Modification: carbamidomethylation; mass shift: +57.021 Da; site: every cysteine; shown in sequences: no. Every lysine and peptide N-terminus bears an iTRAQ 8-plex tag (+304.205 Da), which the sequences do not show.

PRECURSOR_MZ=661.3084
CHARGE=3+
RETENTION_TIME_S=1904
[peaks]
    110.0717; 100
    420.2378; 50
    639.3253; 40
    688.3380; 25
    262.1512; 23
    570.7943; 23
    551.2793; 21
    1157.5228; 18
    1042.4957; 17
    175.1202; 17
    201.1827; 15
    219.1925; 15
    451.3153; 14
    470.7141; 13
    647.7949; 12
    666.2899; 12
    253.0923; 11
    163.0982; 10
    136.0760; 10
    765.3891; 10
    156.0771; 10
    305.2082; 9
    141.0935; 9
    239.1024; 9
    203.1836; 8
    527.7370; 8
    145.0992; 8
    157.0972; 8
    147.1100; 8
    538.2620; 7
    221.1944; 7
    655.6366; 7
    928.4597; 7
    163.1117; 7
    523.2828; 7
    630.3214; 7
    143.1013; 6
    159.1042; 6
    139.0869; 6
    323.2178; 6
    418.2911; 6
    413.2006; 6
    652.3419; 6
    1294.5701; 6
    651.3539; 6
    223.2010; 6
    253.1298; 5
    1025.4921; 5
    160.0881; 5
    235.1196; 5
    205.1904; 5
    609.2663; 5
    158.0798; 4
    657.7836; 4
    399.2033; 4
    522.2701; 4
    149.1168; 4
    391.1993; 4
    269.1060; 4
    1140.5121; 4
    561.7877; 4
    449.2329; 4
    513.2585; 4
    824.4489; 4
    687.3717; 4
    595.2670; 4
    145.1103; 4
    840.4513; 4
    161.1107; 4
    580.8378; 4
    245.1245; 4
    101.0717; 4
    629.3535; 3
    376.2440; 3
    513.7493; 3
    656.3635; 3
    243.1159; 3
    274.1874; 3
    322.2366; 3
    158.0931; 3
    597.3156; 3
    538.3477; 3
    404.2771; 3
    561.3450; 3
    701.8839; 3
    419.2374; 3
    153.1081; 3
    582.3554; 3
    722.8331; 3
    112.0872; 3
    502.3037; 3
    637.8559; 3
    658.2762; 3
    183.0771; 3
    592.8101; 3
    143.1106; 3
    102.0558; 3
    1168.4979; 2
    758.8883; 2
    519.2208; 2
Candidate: DMHHDNYNLFESR, probability 0.99
Mods: only the fixed ones; Chemical formula: C78[13C]7H124N25[15N]O27S; Calculated monoisotopic mass: 1980.9055 Da; Cleavages seen: 11 of 12; Source protein: UDP-glucuronosyltransferase 2C1 (C7M84_001310, A0A3R7MDU6); Measured neutral mass: 1980.903 Da
Peak annotations:
immonium H	110.0717
b1	420.2378
b3	688.3380
y2	262.1512
b2	551.2793
y9	1157.5228
y8	1042.4957
y1	175.1202
b5 2+	470.7141
y10 2+	647.7949
b8 2+	666.2899
internal HD	253.0923
immonium Y	136.0760
y6	765.3891
b6 2+	527.7370
y4	538.2620
prec-NH3 3+	655.6366
y7	928.4597
a2	523.2828
b4 2+	413.2006
y10	1294.5701
b7 2+	609.2663
b8-NH3 2+	657.7836
internal YNL	391.1993
internal MH	269.1060
y2-NH3	245.1245
y1-NH3	158.0931
b9 2+	722.8331
immonium R-NH3	112.0872
immonium E	102.0558
b6-NH3 2+	519.2208

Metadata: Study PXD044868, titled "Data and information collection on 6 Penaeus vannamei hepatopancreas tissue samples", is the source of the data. In terms of species, the sample is from Penaeus vannamei. Sample conditions: material: hepatopancreas; treatment: white spot syndrome virus infection; time: 12 h post infection. The digestion used trypsin. Mass spectrometer used: Q Exactive HF.